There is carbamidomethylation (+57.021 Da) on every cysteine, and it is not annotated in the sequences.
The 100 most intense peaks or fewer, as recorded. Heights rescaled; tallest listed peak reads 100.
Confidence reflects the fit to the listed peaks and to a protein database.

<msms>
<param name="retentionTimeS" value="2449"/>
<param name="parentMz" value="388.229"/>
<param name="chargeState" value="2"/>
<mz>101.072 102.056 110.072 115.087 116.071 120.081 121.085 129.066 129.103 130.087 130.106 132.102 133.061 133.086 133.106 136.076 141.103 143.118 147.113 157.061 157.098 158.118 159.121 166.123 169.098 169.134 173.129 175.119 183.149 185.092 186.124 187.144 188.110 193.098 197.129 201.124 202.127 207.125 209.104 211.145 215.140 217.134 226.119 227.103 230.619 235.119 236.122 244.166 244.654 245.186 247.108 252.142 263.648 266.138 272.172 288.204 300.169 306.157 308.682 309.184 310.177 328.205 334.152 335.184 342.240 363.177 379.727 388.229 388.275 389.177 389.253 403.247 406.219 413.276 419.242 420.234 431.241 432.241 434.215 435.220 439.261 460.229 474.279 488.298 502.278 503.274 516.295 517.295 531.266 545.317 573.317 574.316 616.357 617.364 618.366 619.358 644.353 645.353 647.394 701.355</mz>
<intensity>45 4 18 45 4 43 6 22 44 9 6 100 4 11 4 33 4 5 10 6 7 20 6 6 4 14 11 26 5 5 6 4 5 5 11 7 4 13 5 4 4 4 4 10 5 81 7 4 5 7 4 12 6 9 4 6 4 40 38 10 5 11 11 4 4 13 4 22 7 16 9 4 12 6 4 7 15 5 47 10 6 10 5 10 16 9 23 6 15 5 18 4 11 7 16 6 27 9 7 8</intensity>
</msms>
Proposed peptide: GAPHAPLL
Estimated probability: 0.98
Other candidates: n/a
Molecular formula: C36H58N10O9
Explained intensity: 38%
Measured neutral mass: 774.443 Da
Order not shown by the fragments: G1-A2
Peak assignments: 101.072 = a2; 110.072 = H immonium; 129.066 = b2; 132.102 = y1; 133.106 = y1 13C; 226.119 = b3; 245.186 = y2; 266.138 = b6^2+; 306.157 = internal-APH; 335.184 = a4; 342.240 = y3; 363.177 = b4; 388.229 = precursor^2+; 406.219 = a5; 413.276 = y4; 419.242 = internal-HAPL; 434.215 = b5; 435.220 = b5 13C; 503.274 = a6; 516.295 = internal-PHAPL; 517.295 = internal-PHAPL 13C; 531.266 = b6; 616.357 = a7; 617.364 = a7 13C; 644.353 = b7; 645.353 = b7 13C; 647.394 = y6

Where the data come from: The proteins underwent trypsin digestion. Instrument: Q Exactive (fragmentation by HCD).